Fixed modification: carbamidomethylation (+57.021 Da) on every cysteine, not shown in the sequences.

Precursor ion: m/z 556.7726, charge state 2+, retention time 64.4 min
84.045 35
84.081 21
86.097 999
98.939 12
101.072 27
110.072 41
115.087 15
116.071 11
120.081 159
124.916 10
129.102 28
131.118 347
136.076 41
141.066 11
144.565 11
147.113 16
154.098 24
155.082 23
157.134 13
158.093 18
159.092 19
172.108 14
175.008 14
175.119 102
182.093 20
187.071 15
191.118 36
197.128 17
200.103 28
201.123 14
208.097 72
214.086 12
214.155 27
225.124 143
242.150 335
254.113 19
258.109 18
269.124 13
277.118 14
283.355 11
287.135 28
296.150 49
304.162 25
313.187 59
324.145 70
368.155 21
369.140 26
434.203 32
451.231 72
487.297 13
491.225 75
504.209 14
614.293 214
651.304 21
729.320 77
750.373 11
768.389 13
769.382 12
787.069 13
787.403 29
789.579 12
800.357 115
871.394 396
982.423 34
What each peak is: 175.119 [y1 +R], 304.162 [y2 +E], 451.231 [y3 +F], 614.293 [y4 +Y], 729.320 [y5 +D], 800.357 [y6 +A], 871.394 [y7 +A], 242.150 [b2 +LQ], 313.187 [b3 +A], 158.093 [y1-NH3], 287.135 [y2-NH3], 434.203 [y3-NH3], 982.423 [y8-NH3], 491.225 [y8-H2O²⁺], 225.124 [b2-NH3], 214.155 [a2], 172.108 [int QA-CO], 187.071 [int AD], 200.103 [int QA], 258.109 [int AAD], 277.118 [int FE], 84.045 [imm. E-H2O], 86.097 [imm. L/I], 101.072 [imm. Q], 120.081 [imm. F], 136.076 [imm. Y]
Candidates: {"LQAADYFER": "99%"}
Modified residues: none | Chemical formula: C50H73N13O16 | Monoisotopic mass: 1111.5298 Da | Matched intensity: 73% | Cleavages seen: 7 of 8 | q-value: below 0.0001 | Residues whose order the peaks leave open: L1-Q2

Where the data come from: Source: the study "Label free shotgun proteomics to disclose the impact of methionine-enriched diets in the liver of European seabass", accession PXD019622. The sample material stems from Dicentrarchus labrax. Sample conditions: material: liver; time: 85 days of feeding. enzyme=trypsin. Spectrometer: Q Exactive.